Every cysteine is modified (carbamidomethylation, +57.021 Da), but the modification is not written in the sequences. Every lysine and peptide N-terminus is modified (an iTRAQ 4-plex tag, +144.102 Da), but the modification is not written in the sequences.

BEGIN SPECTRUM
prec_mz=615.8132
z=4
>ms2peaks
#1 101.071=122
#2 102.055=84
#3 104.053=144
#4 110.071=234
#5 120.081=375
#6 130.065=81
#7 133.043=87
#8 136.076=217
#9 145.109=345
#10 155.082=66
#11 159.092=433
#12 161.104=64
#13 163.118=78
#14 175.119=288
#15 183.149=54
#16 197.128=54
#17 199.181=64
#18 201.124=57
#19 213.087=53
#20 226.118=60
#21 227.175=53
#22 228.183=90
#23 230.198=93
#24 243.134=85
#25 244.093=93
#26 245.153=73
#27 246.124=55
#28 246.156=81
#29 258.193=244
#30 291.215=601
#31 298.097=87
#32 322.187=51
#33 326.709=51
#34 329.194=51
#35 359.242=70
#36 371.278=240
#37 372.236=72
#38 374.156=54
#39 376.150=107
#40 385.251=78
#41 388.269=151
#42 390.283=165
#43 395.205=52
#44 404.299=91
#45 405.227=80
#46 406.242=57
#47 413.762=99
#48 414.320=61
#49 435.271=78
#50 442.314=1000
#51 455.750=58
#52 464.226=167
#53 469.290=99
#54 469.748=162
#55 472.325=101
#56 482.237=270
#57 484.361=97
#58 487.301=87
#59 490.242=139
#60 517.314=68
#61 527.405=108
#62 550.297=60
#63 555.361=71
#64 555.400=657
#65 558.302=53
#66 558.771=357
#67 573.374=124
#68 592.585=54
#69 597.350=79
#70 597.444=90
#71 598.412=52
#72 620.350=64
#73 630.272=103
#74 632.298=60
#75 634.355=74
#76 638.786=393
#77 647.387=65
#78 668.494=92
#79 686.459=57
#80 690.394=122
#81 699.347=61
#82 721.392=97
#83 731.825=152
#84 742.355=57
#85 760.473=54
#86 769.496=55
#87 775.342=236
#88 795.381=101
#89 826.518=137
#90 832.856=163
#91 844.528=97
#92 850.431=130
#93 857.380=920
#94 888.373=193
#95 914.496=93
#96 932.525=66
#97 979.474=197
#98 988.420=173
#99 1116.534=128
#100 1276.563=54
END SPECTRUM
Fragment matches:
  175.12 y1 +R
  721.39 y4 +NCK
  850.43 y5 +E
  979.47 y6 +E
  490.24 y6++
  1116.53 y7 +H
  558.77 y7++
  1276.56 y8 +C
  638.79 y8++
  731.83 y9++ +W
  775.34 y10++ +S
  832.86 y11++ +D
  258.19 b1 +L
  371.28 b2 +L
  442.31 b3 +A
  555.40 b4 +L
  630.27 y8-NH3++
  888.37 y12-NH3++
  230.20 a1
  414.32 a3
  527.41 a4
  101.07 Q immonium
  102.06 E immonium
  110.07 H immonium
  133.04 C(cam) immonium
  159.09 W immonium
  145.11 whole tag
Possible peptides: {"LLALLQDSWCHEENCKR": "firm"}
Mods: only the fixed ones
Chemical formula: C100[13C]6H170N30[15N]2O31S2
Calculated monoisotopic mass: 2459.2293 Da
Error: -2.3 ppm
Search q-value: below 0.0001
Species: Mus musculus
Neutral mass: 2459.224 Da

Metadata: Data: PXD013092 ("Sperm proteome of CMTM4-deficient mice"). The sample is from Mus musculus. Sample conditions: material: sperm; itraq mix: Cmtm4 knockout and wild type. Proteins were cut into peptides with trypsin. The mass spectrometer was Q Exactive.